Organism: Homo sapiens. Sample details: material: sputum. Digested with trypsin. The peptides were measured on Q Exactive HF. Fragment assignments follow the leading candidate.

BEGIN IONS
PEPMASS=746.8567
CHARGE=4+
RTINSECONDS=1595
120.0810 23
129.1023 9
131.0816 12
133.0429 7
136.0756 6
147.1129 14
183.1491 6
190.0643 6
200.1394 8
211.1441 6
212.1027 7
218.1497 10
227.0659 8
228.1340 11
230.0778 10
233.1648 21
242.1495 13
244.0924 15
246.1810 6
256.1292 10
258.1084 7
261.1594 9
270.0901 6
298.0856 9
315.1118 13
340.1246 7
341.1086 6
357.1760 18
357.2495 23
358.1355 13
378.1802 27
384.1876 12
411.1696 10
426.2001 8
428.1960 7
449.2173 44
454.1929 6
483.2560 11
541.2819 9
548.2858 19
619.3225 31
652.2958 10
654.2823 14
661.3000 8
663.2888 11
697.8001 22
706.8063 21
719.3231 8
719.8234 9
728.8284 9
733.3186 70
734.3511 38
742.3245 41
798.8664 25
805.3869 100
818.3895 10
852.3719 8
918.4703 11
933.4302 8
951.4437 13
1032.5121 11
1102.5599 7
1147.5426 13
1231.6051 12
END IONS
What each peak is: 805.3869 y8 | 733.3186 b14-18^2+ | 449.2173 y4 | 742.3245 b14^2+ | 734.3511 y7 | 619.3225 y6 | 378.1802 y3 | 798.8664 b15^2+ | 697.8001 b13-18^2+ | 706.8063 b13^2+ | 548.2858 y5 | 357.1760 internal LQD | 244.0924 internal QD | 147.1129 y1 | 654.2823 b12-18^2+ | 1147.5426 y11 | 242.1495 internal LQ | 358.1355 internal QDN | 131.0816 a1 | 384.1876 b4 | 663.2888 b12^2+ | 1032.5121 y10 | 483.2560 b5 | 228.1340 a2 | 918.4703 y9 | 230.0778 internal DN | 256.1292 b2 | 218.1497 y2 | 129.1023 y1-18 | 200.1394 y2-18 | 133.0429 imm. C(cam) | 258.1084 internal ADA
Ranking:
1) [Carbamidomethyl]-TPGAVNAC[Carbamidomethyl]HLSC[Carbamidomethyl]SALLQDNIADAVAC[Carbamidomethyl]AK	medium, 65%
Precursor neutral mass: 2983.398 Da